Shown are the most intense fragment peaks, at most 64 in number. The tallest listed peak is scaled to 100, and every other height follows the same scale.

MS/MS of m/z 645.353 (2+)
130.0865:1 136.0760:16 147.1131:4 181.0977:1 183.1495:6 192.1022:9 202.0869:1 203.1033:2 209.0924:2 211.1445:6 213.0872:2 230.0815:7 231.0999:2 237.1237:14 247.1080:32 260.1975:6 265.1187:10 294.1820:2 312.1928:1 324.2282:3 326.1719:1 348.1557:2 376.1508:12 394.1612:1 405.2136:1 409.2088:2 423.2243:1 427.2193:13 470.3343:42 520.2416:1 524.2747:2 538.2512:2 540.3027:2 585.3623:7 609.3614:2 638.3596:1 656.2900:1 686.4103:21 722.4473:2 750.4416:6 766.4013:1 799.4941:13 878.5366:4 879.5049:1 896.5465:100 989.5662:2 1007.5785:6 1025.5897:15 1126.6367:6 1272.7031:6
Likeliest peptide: YTEPLTDPIIK, probability 99%
Elemental formula: C60H96N12O19 | Cleavages seen: 9 of 10 | Taxon: Trichoplusia ni | Precursor neutral mass: 1288.691 Da
Peak identities: y1-17 (130.0865); Imm-Y (136.0760); y1 (147.1131); int PL-28 (183.1495); int TE-28 (203.1033); int PL (211.1445); int DP (213.0872); int TE (231.0999); a2 (237.1237); b2-18 (247.1080); y2 (260.1975); b2 (265.1187); int PLT-18 (294.1820); int PLT (312.1928); int PII (324.2282); int DPI (326.1719); b3-18 (376.1508); b3 (394.1612); int PLTD (427.2193); y4 (470.3343); int PLTDP (524.2747); y5 (585.3623); y6 (686.4103); y7 (799.4941); y8-18 (878.5366); y8 (896.5465); y9-18 (1007.5785); y9 (1025.5897); y10 (1126.6367)

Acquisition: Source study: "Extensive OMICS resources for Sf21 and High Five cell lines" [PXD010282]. Species listed for the study: Spodoptera frugiperda and Trichoplusia ni. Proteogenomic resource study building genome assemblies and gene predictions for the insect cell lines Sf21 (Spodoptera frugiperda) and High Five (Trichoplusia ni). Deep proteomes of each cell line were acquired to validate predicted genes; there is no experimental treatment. Sample details: strain: High Five; material: cells; extract: tryptic peptides, high pH reversed-phase prefractionated; method: MaxQuant Andromeda peak list, HCD FTMS. Enzyme used for proteolysis: trypsin. Fragment peaks have been charge-reduced to 1+ wherever their charge could be determined.